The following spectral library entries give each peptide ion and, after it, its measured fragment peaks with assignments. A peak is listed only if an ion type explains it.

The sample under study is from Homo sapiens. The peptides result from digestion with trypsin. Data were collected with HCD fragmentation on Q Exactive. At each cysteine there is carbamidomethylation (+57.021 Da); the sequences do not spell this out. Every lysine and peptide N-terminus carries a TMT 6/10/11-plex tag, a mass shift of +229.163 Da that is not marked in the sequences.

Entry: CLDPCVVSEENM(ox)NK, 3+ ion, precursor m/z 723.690
133.043|4% = immonium C(cam)
229.117|3% = internal LD
230.096|4% = internal PC-CO
230.170|56% = cleaved tag
258.091|3% = internal PC
357.158|2% = internal PCV
376.274|22% = y(1)
390.201|12% = b(1)
473.291|5% = y(2)-NH3
490.318|12% = y(2)
503.285|12% = b(2)
618.311|100% = b(3)
687.398|4% = y(4)-CH4SO
715.364|14% = b(4)
816.442|5% = y(5)-CH4SO
847.402|5% = a(5)
875.396|39% = b(5)
945.478|4% = y(6)-CH4SO
946.472|5% = a(6)
974.463|20% = b(6)
1032.514|6% = y(7)-CH4SO
1073.532|6% = b(7)
Confidence: fairly high

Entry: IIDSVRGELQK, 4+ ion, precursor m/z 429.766
230.170|57% = cleaved tag
244.157|6% = y(2)-NH3 2+
315.259|16% = a(1)
343.208|3% = internal SVR
343.254|42% = b(1)
376.275|100% = y(1)
448.282|3% = b(6)-H2O 2+
456.339|20% = b(2)
457.286|8% = b(6) 2+
485.795|12% = b(7) 2+
487.307|51% = y(2)-NH3
504.334|12% = y(2)
541.316|2% = b(8)-H2O 2+
550.319|76% = b(8) 2+
564.830|6% = y(8)-NH3 2+
571.365|31% = b(3)
606.861|8% = b(9) 2+
622.347|3% = y(9)-NH3 2+
630.857|2% = y(9) 2+
658.396|9% = b(4)
953.553|3% = b(7)-NH3
1099.625|2% = b(8)
Confidence: high

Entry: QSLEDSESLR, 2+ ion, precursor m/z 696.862
158.092|21% = y(1)-NH3
175.119|56% = y(1)
230.170|100% = cleaved tag
330.234|21% = a(1)
357.224|8% = y(3)-H2O
358.209|7% = y(3)-NH3
358.228|33% = b(1)
375.235|84% = y(3)
445.260|29% = b(2)
530.353|6% = a(3)
558.345|22% = b(3)
591.309|58% = y(5)
659.393|7% = a(4)
687.386|25% = b(4)
687.858|7% = precursor-H2O 2+
706.336|10% = y(6)
802.417|43% = b(5)
1018.490|54% = b(7)
1035.498|9% = y(9)
Confidence: fairly high
Other contenders: QSLEDSELSR (very low)

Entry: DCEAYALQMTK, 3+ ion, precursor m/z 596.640
136.076|73% = immonium Y
230.170|70% = cleaved tag
345.197|6% = b(1)
359.710|5% = y(4)-H2O 2+
376.276|100% = y(1)
477.323|47% = y(2)
505.227|7% = b(2)
606.275|7% = a(3)
608.364|33% = y(3)
634.270|28% = b(3)
677.312|10% = a(4)
705.307|70% = b(4)
719.397|11% = y(4)-NH3
736.421|12% = y(4)
840.374|9% = a(5)
868.369|40% = b(5)
939.408|34% = b(6)
Confidence: high